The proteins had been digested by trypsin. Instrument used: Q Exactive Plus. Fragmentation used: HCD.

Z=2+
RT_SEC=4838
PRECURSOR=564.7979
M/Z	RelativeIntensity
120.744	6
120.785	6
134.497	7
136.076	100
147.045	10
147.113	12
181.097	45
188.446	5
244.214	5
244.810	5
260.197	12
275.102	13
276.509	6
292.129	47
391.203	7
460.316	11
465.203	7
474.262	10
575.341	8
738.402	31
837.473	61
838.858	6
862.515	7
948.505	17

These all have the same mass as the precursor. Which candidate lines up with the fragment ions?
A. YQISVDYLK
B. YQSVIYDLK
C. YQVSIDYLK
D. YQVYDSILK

The answer is YQVYDSILK, option D.

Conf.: firm
Ion assignments:
* 136.08 = imm(Y)
* 147.11 = y1
* 260.20 = y2
* 275.10 = b2-NH3
* 292.13 = b2
* 391.20 = b3
* 460.32 = y4
* 474.26 = y8-H2O(2+)
* 575.34 = y5
* 738.40 = y6
* 837.47 = y7
* 948.51 = y8-NH3